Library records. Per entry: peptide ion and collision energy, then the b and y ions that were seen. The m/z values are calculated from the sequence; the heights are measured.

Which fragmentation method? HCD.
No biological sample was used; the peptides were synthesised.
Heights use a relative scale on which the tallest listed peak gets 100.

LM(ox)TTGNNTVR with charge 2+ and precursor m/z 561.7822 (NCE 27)
175.119 4 y1
261.127 44 b2
274.187 2 y2
362.174 8 b3
375.235 2 y3
431.723 2 y8²⁺
463.222 1 b4
489.278 3 y4
505.240 15 y9²⁺
603.321 4 y5
660.342 21 y6
761.390 25 y7
862.438 100 y8
1009.473 4 y9

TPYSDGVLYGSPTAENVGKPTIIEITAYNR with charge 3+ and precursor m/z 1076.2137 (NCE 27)
175.119 11 y1
199.108 20 b2
362.171 26 b3
449.203 14 b4
564.230 31 b5
621.251 11 b6
624.310 11 y5
645.856 11 y11²⁺
709.904 9 y12²⁺
720.320 49 b7
737.394 14 y6
738.414 11 y13²⁺
833.404 46 b8
844.970 9 y15²⁺
866.437 17 y7
996.467 23 b9
1017.494 9 b20²⁺
1044.060 34 y19²⁺
1068.018 29 b21²⁺
1087.576 14 y20²⁺
1116.087 71 y21²⁺
1140.521 17 b11
1197.619 63 y22²⁺
1245.624 9 b24²⁺
1254.161 89 y23²⁺
1290.705 100 y11
1303.695 9 y24²⁺
1332.206 20 y25²⁺
1389.719 6 y26²⁺
1433.235 14 y27²⁺
1475.822 29 y13

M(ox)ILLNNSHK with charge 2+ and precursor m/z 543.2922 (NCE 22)
147.113 8 y1
261.127 57 b2
284.172 4 y2
371.204 4 y3
374.211 50 b3
413.233 7 y7²⁺
469.775 1 y8²⁺
470.239 2 b8²⁺
485.247 6 y4
487.295 10 b4
599.290 35 y5
601.338 2 b5
712.374 64 y6
715.381 1 b6
802.413 2 b7
825.458 100 y7
938.542 5 y8
939.472 7 b8

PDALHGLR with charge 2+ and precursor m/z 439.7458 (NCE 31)
175.119 22 y1
213.087 47 b2
241.645 26 y4²⁺
284.124 71 b3
288.203 4 y2
298.187 5 y5²⁺
333.706 20 y6²⁺
345.224 47 y3
391.219 28 y7²⁺
397.208 6 b4
482.283 92 y4
534.267 8 b5
595.367 34 y5
666.405 73 y6
781.432 100 y7

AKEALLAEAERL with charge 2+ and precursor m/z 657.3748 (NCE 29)
200.139 74 b2
288.203 12 y2
329.182 45 b3
400.219 29 b4
401.227 4 y7²⁺
417.246 7 y3
488.283 26 y4
513.303 38 b5
591.828 13 b11²⁺
617.325 37 y5
621.856 26 y11²⁺
626.387 31 b6
688.362 100 y6
697.424 12 b7
801.446 94 y7
826.467 5 b8
897.504 2 b9
914.531 45 y8
985.568 50 y9
1026.547 2 b10
1114.610 81 y10

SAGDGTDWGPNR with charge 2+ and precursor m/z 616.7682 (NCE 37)
159.076 52 b2
175.119 19 y1
216.098 12 b3
289.162 3 y2
331.125 7 b4
386.215 20 y3
443.236 73 y4
629.315 100 y5
744.342 30 y6
845.390 11 y7
902.411 37 y8
1017.438 11 y9
1074.460 31 y10

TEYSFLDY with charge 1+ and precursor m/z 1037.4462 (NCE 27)
182.081 8 y1
231.098 100 b2
297.108 29 y2
394.161 61 b3
410.192 17 y3
481.193 53 b4
557.261 13 y4
628.261 28 b5
644.293 6 y5
741.345 20 b6
807.356 10 y6
856.372 15 b7

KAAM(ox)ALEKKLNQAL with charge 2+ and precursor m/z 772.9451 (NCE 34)
132.102 43 y1
200.139 50 b2
203.139 10 y2
271.176 60 b3
331.198 20 y3
418.212 18 b4
445.241 18 y4
489.249 28 b5
494.286 25 b9²⁺
550.828 33 b10²⁺
558.325 15 y5
564.343 8 y10²⁺
602.333 45 b6
607.850 53 b11²⁺
637.860 15 y11²⁺
671.879 63 b12²⁺
673.379 40 y12²⁺
686.420 70 y6
707.398 100 b13²⁺
708.898 25 y13²⁺
731.376 47 b7
814.515 88 y7
859.471 45 b8
943.557 73 y8
987.566 28 b9
1056.641 53 y9
1100.650 20 b10
1127.678 47 y10
1214.693 33 b11
1274.714 15 y11
1345.751 18 y12
1416.788 15 y13

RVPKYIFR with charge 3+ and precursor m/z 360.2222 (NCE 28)
175.119 27 y1
241.166 6 b4²⁺
256.177 75 b2
299.671 8 y4²⁺
322.187 62 y2
322.698 25 b5²⁺
353.230 6 b3
379.240 2 b6²⁺
412.245 2 y6²⁺
435.271 100 y3
481.325 64 b4
598.335 94 y4
644.388 8 b5
726.430 7 y5
823.482 2 y6

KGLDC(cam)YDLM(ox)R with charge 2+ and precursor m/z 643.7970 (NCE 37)
175.119 100 y1
186.124 41 b2
299.208 53 b3
322.154 6 y2
414.235 65 b4
435.238 50 y3
550.265 18 y4
574.265 9 b5
713.329 21 y5
737.329 9 b6
852.356 50 b7
873.359 29 y6
965.440 15 b8
988.386 26 y7
1101.470 9 y8
1158.492 29 y9

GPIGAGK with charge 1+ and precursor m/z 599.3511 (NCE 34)
147.113 8 y1
155.081 24 b2
204.134 25 y2
268.166 9 b3
275.171 27 y3
325.187 13 b4
332.193 100 y4
396.224 23 b5
445.277 7 y5
453.246 10 b6
542.330 10 y6

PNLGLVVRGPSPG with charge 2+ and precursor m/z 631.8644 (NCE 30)
173.092 35 y2
212.103 100 b2
260.124 4 y3
325.187 35 b3
382.208 18 b4
414.198 3 y5
495.293 14 b5
545.822 6 b11²⁺
570.299 15 y6
594.361 10 b6
669.368 42 y7
768.436 57 y8
849.531 7 b8
881.520 25 y9
906.552 3 b9
938.542 82 y10
1051.626 47 y11
1090.637 13 b11
1165.669 19 y12

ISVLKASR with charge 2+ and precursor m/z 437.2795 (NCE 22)
175.119 2 y1
201.123 19 b2
262.151 5 y2
287.687 6 y5²⁺
300.192 16 b3
333.188 23 y3
337.221 60 y6²⁺
380.737 100 y7²⁺
413.276 11 b4
461.283 44 y4
574.367 56 y5
612.408 2 b6
673.436 33 y6
760.468 25 y7